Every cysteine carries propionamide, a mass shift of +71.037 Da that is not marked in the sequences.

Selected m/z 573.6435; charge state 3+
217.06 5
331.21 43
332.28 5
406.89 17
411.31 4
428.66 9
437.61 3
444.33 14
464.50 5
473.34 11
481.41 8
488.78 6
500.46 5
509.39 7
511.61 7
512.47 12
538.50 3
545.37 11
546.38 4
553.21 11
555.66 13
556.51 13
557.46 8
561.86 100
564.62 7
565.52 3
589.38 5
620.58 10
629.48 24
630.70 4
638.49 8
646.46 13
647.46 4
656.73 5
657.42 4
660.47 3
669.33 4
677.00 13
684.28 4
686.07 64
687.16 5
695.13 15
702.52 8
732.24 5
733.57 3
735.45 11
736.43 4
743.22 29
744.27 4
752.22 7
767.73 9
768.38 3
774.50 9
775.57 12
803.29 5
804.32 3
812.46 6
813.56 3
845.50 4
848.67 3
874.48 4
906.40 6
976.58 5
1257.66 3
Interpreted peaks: b14-H2O^2 686.07, y3 331.21, y15-H2O^2 or b15^2 743.22, b13-H2O^2 or y6-NH3 629.48, b14^2 695.13, y4 444.33, y6 646.46, y5 545.37, b10^2 473.34, y7 774.50, b7 702.52, b13^2 638.49, y15^2 752.22, y10^2 509.39, b6 589.38, b2 217.06, y5 iso1 546.38, y6 iso1 647.46, y8 845.50, b9 874.48, b13-H2O 1257.66
ID: SETASILTAAQTTIPSK (firm)
Mods: none | Molecular formula: C73H127N19O28 | Theoretical neutral mass: 1717.9098 Da | Error: -0.7 ppm | Explained intensity: 44% | Bond coverage: 9 of 16 | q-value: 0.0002 | Order not shown by the fragments: S1-E2, T3-I6, T8-A9, P15-K17

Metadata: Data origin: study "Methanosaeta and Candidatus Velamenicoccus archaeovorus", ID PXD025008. Conditions of this sample: run type: fraction series; organism: Methanosaeta and Candidatus Velamenicoccus archaeovorus (enrichment culture); material: cells; medium: methanogenic medium with limonene as carbon source; extract: 10 000 S pellet (10kS cells); fraction: gel slice 02. Protease used: trypsin. Acquisition: CID on LTQ Orbitrap Velos. Low-resolution MS/MS; allow 0.5 m/z on fragment masses.